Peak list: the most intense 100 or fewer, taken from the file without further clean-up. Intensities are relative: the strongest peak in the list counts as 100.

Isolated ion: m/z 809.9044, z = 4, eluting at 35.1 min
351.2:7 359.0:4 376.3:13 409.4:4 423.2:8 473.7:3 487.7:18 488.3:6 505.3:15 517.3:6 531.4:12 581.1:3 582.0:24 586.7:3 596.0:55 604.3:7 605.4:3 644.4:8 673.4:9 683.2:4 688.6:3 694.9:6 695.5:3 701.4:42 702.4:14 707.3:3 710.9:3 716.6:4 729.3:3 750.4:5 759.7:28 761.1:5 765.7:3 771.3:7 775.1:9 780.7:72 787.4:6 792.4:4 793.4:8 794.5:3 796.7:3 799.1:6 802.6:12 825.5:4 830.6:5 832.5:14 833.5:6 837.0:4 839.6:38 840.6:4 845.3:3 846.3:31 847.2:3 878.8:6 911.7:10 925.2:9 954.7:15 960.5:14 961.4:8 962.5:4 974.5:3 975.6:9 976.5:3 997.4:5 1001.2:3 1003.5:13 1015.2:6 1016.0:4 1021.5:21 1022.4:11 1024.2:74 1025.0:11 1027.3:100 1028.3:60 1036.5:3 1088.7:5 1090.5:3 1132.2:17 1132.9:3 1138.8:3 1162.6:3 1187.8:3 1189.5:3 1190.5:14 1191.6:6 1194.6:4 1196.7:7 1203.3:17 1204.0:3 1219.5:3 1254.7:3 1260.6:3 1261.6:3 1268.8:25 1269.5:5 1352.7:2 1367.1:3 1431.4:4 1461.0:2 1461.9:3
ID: (tmt)-EK(tmt)EESEPTC(cam)EPSREEEMPVEK(tmt)
Probability: 99%
Molecular formula: C127[13C]12H225N30[15N]3O50S2 | Theoretical neutral mass: 3235.5833 Da | Precursor error: +1.6 ppm | Intensity explained: 56% | Bond coverage: 17 of 20 | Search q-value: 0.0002 | Observed mass: 3235.588 Da | Residues the ladder does not order: K2-E3, P11-R13
Interpreted peaks: 1024.2 is y15++; 780.7 is y11++; 596.0 is b6++; 701.4 is y4; 839.6 is b10++; 846.3 is b17+++; 759.7 is b15+++; 1268.8 is b17++; 487.7 is b4++; 1203.3 is b16++; 1132.2 is y17++; 505.3 is y2; 960.5 is y20+++; 832.5 is y5; 1190.5 is b6; 702.4 is y4 M+1; 376.3 is y1; 802.6 is b16+++; 531.4 is b5++; 911.7 is b19+++; 673.4 is b13+++; 775.1 is b9++; 925.2 is y13++; 975.6 is y14++; 423.2 is b3++; 604.3 is y3; 1191.6 is b6 M+1; 694.9 is b8++; 833.5 is y5 M+1; 1088.7 is y16++; 1219.5 is y8; 1090.5 is y7; 605.4 is y3 M+1; 974.5 is b4

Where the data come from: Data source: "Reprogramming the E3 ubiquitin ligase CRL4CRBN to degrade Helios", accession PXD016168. Taxon: Homo sapiens. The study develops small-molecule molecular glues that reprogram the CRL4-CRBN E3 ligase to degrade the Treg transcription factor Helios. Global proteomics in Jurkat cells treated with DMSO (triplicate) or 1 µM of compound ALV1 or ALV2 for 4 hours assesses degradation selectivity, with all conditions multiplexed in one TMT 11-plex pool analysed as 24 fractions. The sample was digested using trypsin. Instrument: Orbitrap Fusion Lumos, CID. Fragments were measured at unit resolution, so match them within 0.5 m/z.